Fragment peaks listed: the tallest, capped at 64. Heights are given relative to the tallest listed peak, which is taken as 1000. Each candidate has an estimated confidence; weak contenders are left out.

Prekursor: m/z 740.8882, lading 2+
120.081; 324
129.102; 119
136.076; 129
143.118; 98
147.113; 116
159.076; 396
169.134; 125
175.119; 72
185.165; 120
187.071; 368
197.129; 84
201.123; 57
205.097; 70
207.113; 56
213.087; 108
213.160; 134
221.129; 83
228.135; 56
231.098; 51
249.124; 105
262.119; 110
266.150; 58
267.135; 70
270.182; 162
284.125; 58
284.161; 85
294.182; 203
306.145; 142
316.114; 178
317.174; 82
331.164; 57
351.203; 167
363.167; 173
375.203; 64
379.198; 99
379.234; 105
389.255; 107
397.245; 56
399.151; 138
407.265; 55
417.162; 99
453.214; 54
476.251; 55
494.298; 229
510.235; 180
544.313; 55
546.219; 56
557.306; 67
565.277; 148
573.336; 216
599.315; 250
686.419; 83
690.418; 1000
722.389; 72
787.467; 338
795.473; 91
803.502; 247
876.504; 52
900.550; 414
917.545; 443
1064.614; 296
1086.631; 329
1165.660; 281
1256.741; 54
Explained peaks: y1 +K (147.113); y2 +F (294.182); y3 +I (407.265); y4 +S (494.298); y6 +PV (690.418); y7 +L (803.502); y8 +N (917.545); y9 +F (1064.614); y10 +T (1165.660); b2 +DA (187.071); b3 +E (316.114); b4 +T (417.162); y1-H2O (129.102); y3-H2O (389.255); b4-H2O (399.151); b5-H2O (546.219); a2 (159.076); int PV-CO (169.134); int PV (197.129); int SI (201.123); int ET-H2O (213.087); int TF-CO (221.129); int NL (228.135); int ET (231.098); int TF (249.124); int FN (262.119); int PVS-H2O (266.150); int PVS (284.161); int TFN (363.167); int FNL (375.203); int LPVS (397.245); int TFNL (476.251); int PVSIF (544.313); Imm-F (120.081)
Peptide matches:
- DAETFNLPVSIFK 99%
Monoisotopic mass: 1479.7609 Da
Intensity explained: 60%
Cleavages seen: 10 of 12
Precursor neutral mass: 1479.762 Da
Specificity: one end was not made by the enzyme
Stretches of unproven order: D1-A2, P8-V9

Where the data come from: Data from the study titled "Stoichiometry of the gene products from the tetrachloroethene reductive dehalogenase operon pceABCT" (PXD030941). Digestion protease: trypsin. Run on Orbitrap Exploris 480.